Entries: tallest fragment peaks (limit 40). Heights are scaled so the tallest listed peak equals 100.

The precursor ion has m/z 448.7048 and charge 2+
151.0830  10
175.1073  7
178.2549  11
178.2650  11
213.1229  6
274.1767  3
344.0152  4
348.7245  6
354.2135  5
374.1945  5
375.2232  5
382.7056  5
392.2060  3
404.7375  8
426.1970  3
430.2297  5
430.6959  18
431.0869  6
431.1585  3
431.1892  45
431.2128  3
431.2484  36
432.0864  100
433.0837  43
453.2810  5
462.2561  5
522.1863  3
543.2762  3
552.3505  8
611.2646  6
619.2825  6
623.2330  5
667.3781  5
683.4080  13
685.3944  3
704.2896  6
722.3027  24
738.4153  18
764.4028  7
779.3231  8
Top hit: AM(ox)DTSTVGV (high)
Modifications: oxidation on M2; Molecular formula: C35H61N9O16S; Monoisotopic mass: 895.3957 Da; Precursor error: -0.7 ppm; Share of listed intensity explained: 14%; Cleavages seen: 5 of 8
Fragment ions: y2 = 175.1073 | y3 = 274.1767 | y4 = 375.2232 | y5 = 462.2561 | b5 = 522.1863 | b6 = 623.2330 | b7 = 722.3027 | b8 = 779.3231 | b7-18 = 704.2896
Likely co-fragmented peptide: SAADVVVVH/2 at m/z 448.75, with y3 = 354.2135 | y4 = 453.2810 | b6 = 543.2762 | y5 = 552.3505 | y6 = 667.3781 | y7 = 738.4153

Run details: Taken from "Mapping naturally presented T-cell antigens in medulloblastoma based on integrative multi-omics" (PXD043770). Species of origin: Homo sapiens. Undigested sample; no protease applied. Instrument: Orbitrap Fusion Lumos (fragmentation by CID).